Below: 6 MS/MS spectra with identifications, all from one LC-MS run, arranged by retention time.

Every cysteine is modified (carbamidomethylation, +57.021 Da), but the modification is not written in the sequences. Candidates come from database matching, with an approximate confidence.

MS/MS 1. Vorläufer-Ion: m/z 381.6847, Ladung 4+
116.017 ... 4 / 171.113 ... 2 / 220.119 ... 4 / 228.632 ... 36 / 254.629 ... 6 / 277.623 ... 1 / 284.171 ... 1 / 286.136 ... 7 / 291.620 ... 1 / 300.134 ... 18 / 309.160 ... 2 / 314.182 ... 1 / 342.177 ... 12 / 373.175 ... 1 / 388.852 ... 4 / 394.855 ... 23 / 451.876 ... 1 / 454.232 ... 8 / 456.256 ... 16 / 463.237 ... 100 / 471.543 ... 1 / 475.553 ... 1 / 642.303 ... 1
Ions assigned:
284.171 → y2
463.237 → y7++
309.160 → y7+++
394.855 → y9+++
451.876 → y11+++
475.553 → y12+++
171.113 → b2
342.177 → b4
454.232 → y7-H2O++
314.182 → a4
642.303 → PICRD internal
Leading candidate: VAGNPCPICRDHK, 90%

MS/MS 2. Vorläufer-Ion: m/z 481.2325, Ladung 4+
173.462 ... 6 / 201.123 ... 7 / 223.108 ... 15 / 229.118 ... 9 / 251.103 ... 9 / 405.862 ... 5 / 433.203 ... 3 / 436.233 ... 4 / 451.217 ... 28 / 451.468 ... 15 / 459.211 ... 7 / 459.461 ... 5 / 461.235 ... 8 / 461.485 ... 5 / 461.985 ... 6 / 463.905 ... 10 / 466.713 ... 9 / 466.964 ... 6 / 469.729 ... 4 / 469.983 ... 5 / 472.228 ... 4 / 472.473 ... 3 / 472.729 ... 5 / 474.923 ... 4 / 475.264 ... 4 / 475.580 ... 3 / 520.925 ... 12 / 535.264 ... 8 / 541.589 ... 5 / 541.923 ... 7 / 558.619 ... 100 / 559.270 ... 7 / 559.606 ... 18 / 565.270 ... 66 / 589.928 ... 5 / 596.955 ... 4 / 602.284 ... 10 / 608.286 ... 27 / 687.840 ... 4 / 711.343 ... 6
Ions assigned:
687.840 → y10++
541.589 → y12+++
565.270 → y13+++
608.286 → y14+++
229.118 → b2
201.123 → a2
541.923 → y12+++ iso1
Leading candidate: VEATM(+15.99)VEQREEWDRK, 90%

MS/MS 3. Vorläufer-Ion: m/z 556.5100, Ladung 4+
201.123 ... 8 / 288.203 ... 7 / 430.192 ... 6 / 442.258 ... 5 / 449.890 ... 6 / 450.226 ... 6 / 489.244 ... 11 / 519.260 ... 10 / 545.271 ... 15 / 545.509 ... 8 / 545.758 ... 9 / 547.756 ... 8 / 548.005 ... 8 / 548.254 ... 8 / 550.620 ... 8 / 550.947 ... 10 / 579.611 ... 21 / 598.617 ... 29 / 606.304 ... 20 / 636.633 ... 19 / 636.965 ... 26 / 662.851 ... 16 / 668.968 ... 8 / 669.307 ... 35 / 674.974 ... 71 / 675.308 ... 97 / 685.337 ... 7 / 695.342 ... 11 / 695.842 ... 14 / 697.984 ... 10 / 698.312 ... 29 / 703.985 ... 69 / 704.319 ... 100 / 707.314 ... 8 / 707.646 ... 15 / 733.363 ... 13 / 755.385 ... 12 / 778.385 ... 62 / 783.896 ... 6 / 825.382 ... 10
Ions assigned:
449.890 → y11+++
579.611 → y14+++
598.617 → y15+++
636.633 → y16+++
674.974 → y17+++
703.985 → y18+++
201.123 → b2
430.192 → b4
450.226 → y11+++ iso1
636.965 → y16+++ iso1
675.308 → y17+++ iso1
704.319 → y18+++ iso1
Leading candidate: ISDNGPYECHVGIYDRATR, 90%

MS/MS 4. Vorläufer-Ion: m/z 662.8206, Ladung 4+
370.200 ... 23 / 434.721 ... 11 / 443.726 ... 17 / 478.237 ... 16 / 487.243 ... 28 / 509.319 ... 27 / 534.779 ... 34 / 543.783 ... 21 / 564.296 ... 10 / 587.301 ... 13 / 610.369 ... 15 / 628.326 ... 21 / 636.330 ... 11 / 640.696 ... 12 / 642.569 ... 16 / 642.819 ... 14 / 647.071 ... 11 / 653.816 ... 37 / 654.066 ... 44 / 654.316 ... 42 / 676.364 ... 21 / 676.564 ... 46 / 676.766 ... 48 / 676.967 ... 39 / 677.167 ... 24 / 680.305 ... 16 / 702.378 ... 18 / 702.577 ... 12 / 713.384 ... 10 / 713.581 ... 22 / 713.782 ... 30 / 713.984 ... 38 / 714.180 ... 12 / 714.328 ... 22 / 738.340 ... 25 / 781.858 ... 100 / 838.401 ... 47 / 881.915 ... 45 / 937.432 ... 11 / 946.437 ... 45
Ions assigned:
738.340 → y12++
781.858 → y13++
838.401 → y14++
881.915 → y15++
946.437 → y16++
680.305 → y17+++
713.984 → y18+++
509.319 → b5
610.369 → b6
443.726 → b8++
487.243 → b9++
543.783 → b10++
587.301 → b11++
937.432 → y16-H2O++
370.200 → b7-H2O++
434.721 → b8-H2O++
478.237 → b9-H2O++
534.779 → b10-H2O++
Leading candidate: RAPLATM(+15.99)ESLSDTESLYSFDSRR, 90%

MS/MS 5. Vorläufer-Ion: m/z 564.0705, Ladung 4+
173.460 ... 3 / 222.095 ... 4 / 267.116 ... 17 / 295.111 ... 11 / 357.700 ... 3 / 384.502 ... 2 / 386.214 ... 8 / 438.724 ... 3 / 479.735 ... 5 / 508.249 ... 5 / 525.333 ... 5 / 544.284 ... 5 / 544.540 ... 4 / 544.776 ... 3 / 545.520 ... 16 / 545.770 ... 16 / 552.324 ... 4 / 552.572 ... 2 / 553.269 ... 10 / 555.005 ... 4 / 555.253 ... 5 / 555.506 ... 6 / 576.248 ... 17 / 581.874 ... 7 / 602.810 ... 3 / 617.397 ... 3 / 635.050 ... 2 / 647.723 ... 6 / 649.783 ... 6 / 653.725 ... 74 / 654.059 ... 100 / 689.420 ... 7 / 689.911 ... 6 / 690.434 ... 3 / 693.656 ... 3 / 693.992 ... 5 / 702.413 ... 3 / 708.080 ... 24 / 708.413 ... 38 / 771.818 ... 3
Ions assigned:
525.333 → y9++
581.874 → y10++
617.397 → y11++
689.420 → y13++
653.725 → y19+++
708.080 → y20+++
295.111 → b2
438.724 → b8++
602.810 → b12++
267.116 → a2
654.059 → y19+++ iso1
708.413 → y20+++ iso1
Leading candidate: MYGGRTPLGSALLRPNPILAR, 90%

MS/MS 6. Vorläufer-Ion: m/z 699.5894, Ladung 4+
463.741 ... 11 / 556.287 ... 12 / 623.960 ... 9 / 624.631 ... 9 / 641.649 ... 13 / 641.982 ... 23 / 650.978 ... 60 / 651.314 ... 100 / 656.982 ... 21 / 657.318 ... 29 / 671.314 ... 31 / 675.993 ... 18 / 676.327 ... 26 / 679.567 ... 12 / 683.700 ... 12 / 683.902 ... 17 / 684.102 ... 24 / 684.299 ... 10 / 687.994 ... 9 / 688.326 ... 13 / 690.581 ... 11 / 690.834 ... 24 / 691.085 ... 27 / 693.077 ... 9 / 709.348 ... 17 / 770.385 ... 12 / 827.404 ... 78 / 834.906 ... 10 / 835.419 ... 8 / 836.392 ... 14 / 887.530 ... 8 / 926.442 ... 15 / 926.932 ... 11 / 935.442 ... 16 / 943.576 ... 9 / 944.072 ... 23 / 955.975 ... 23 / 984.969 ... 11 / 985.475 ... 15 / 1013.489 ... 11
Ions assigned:
556.287 → y4
671.314 → y5
770.385 → y6
827.404 → y7
463.741 → y8++
836.392 → b15++
935.442 → b17++
623.960 → b17+++
984.969 → b18++
656.982 → b18+++
1013.489 → b19++
675.993 → b19+++
926.442 → b17-H2O++
926.932 → b17-NH3++
657.318 → b18+++ iso1
676.327 → b19+++ iso1
985.475 → b18++ iso1
Leading candidate: FTQGRFPGLHSPACDPTVGVDFFSR, 90%

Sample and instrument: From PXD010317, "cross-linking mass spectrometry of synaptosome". Biological source: Mus musculus. Cross-linking mass spectrometry with the MS-cleavable cross-linker DSSO was used to map protein-protein interactions and complex architecture in synaptosome and microsome fractions from mouse hippocampus and cerebellum. Each preparation was fractionated by strong cation exchange and the later, higher-charged fractions were analysed by LC-MS. Recorded for this sample: run type: fraction series; strain: C57BL/6; material: hippocampus; extract: synaptosome fraction; treatment: DSSO cross-linking; fraction: SCX fraction 19. Enzyme used for proteolysis: trypsin. The mass spectrometer used was LTQ Orbitrap Elite, with CID as the fragmentation method.